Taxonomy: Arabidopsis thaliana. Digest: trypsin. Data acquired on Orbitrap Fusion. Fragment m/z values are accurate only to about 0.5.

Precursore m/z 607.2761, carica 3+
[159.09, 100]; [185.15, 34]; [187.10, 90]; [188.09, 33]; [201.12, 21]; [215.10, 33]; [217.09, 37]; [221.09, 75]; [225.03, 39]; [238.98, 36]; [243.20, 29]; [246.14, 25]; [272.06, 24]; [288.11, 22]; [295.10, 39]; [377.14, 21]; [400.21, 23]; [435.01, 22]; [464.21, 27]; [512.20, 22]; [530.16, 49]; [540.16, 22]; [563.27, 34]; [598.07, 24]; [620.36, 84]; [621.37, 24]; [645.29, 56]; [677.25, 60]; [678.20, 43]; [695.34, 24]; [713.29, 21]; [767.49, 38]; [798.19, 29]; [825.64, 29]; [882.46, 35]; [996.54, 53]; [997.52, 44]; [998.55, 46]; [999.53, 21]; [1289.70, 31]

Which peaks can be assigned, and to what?
221.09: b2-H2O
238.98: b2
246.14: y2
377.14: y3
464.21: y4
512.20: b5-H2O
530.16: b5
563.27: y5
620.36: y6
621.37: y6 isotope
677.25: b6
713.29: b13-H2O^2+
767.49: y7
882.46: y8
996.54: y9

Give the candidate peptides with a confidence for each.
THGSM(+15.99)FFNDFGVSMVK [99%]

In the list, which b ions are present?
b2, b5 and b6.